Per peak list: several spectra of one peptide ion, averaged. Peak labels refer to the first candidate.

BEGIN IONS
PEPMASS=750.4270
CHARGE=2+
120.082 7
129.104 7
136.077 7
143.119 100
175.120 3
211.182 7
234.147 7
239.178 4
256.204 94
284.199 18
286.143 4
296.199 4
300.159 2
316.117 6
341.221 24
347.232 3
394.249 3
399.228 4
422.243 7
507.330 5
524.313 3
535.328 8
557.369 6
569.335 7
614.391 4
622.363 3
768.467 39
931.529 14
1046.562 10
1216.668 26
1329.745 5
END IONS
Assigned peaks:
234.147  y2 +SK
347.232  y3 +L
557.369  y5 +PL
614.391  y6 +G
768.467  y8 +PG
931.529  y9 +Y
1046.562  y10 +D
1216.668  y12 +GL
1329.745  y13 +L
284.199  b2 +(cam)-LL
341.221  b3 +G
569.335  b5 +LD
129.104  y1-H2O
143.119  a1
256.204  a2
286.143  internal-GLD
399.228  internal-LGLD
422.243  internal-PGGPL
535.328  internal-PGGPLL
136.077  imm. Y
Leading candidate: (cam)-LLGLDYPGGPLLSK 99%
PTMs: carbamidomethylation on the N-terminus | Formula: C70H114N16O20 | Monoisotopic mass: 1498.8395 Da | Bonds covered: 10 of 13 | Source protein: tRNA N6-adenosine threonylcarbamoyltransferase (tsaD, P05852) | Position in protein: 172-185 | Order taken from the database: P7-G8, P10-L11, S13-K14

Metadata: Biological source: Escherichia coli. For these spectra the fragmentation method was HCD.